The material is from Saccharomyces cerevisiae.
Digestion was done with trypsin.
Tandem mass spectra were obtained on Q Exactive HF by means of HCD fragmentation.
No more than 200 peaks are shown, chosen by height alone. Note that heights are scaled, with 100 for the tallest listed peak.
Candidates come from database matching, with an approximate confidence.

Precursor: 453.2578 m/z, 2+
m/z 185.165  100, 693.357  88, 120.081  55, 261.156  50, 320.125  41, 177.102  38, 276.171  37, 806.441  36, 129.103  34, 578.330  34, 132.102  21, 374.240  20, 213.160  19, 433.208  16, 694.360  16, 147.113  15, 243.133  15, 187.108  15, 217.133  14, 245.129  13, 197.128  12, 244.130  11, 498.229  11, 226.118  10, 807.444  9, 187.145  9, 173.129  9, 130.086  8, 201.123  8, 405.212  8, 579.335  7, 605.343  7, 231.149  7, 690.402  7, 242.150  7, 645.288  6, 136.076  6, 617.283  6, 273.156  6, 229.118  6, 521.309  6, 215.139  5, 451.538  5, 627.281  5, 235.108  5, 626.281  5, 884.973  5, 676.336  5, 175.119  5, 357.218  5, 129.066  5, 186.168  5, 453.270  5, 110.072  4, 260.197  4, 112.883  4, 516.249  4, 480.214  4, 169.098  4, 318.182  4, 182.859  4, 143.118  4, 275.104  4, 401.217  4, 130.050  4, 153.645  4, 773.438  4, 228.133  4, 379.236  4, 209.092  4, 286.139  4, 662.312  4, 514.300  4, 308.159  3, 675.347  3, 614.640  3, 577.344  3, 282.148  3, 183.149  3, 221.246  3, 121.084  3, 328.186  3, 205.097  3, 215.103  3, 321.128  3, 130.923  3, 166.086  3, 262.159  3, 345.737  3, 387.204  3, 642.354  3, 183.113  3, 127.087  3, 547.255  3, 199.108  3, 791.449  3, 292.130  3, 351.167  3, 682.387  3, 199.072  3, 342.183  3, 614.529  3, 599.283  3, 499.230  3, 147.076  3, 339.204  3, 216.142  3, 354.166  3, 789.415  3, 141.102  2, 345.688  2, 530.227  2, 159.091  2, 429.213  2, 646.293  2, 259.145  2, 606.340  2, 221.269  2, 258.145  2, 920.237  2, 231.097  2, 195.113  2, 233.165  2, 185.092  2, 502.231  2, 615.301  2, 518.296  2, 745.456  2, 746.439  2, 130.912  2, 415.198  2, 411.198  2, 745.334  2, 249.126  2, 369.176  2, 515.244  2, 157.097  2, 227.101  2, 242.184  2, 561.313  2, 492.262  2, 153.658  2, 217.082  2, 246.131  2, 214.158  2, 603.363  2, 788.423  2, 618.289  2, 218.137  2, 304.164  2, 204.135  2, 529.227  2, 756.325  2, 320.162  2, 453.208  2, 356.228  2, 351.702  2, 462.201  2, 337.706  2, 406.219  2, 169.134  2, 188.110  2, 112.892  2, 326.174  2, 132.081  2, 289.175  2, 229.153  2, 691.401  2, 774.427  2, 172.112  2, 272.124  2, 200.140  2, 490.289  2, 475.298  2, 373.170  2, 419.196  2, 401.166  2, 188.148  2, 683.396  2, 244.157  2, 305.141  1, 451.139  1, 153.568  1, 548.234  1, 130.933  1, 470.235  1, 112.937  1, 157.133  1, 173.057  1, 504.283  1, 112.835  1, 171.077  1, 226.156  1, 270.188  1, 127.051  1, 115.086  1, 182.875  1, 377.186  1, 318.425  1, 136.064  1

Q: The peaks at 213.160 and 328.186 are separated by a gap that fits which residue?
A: The residue matching the gap of 115.026 is aspartate (D), residue mass 115.027.

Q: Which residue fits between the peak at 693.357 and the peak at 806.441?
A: Observed 113.084, residue mass 113.084, matched to leucine or isoleucine (L/I).

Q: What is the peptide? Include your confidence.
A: VLDGFINK, probability 99%

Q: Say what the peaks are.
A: 120.081 imm F, 121.084 imm F M+1, 129.103 y1-H2O, 130.086 y1-NH3, 147.113 y1, 173.057 internal-DG, 177.102 internal-GF-CO, 185.165 a2, 186.168 a2 M+1, 200.140 internal-IN-CO, 201.123 internal-LD-CO, 205.097 internal-GF, 213.160 b2, 228.133 internal-IN, 229.118 internal-LD, 244.130 y2-NH3, 261.156 y2, 262.159 y2 M+1, 286.139 internal-LDG, 318.182 internal-GFI, 320.125 internal-DGF, 321.128 internal-DGF M+1, 328.186 b3, 356.228 y3-H2O, 357.218 y3-NH3, 374.240 y3, 433.208 internal-LDGF, 504.283 y4-NH3, 521.309 y4, 578.330 y5, 579.335 y5 M+1, 675.347 y6-H2O, 676.336 y6-NH3, 693.357 y6, 694.360 y6 M+1, 788.423 y7-H2O, 789.415 y7-NH3, 806.441 y7, 807.444 y7 M+1

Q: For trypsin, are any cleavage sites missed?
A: No, none.

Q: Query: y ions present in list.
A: y1, y2, y3, y4, y5, y6 and y7.

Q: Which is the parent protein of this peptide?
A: Eukaryotic translation initiation factor 5 (TIF5, P38431), residues 88 to 95.